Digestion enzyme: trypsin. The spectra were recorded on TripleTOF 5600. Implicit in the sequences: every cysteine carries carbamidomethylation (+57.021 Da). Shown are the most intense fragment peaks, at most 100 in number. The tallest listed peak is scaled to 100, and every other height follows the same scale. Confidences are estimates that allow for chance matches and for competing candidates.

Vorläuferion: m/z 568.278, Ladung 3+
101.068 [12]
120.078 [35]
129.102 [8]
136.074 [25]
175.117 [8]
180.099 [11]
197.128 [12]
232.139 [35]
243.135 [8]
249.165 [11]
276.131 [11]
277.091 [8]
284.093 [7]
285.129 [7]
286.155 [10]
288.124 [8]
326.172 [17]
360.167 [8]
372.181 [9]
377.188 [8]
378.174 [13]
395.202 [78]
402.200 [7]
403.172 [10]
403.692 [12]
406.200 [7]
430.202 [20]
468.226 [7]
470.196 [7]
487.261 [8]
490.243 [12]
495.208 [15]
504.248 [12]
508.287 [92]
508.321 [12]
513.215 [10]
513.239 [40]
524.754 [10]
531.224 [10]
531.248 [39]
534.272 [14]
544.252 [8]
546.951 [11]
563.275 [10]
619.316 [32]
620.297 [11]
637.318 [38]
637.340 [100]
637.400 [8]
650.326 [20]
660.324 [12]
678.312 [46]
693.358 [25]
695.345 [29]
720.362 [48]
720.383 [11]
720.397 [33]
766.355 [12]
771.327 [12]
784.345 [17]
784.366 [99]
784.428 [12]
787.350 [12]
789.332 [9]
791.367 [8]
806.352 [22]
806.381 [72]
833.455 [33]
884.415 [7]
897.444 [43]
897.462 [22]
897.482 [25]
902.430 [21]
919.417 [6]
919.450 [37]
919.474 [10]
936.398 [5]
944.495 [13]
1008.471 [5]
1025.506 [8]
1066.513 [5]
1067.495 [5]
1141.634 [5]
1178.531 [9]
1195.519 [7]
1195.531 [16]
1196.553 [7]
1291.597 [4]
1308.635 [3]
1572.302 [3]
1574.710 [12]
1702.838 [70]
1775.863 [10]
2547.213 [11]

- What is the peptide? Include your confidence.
  1. KDGETFQLM[Oxidation]ELYGR: 99%

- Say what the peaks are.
  637.340: y5 | 784.366: y6 | 508.287: y4 | 395.202: y3 | 806.381: b7 | 678.312: b6 | 897.444: y7 | 513.239: b5-H2O | 531.248: b5 | 637.318: y10^2 | 919.450: b8 | 120.078: immonium F | 232.139: y2 | 833.455: y7-CH4SO | 619.316: y5-H2O | 136.074: immonium Y | 902.430: b8-NH3 | 1195.531: b10 | 378.174: y3-NH3 | 403.692: b7^2 | 1574.710: y13 | 766.355: y6-H2O | 504.248: y8-H2O^2 | 620.297: y5-NH3 | 789.332: b7-NH3 | 1025.506: y8 | 175.117: y1 | 243.135: int EL | 468.226: y11^3 | 406.200: int ELY | 1008.471: y8-NH3 | 1291.597: b11-NH3 | 1308.635: b11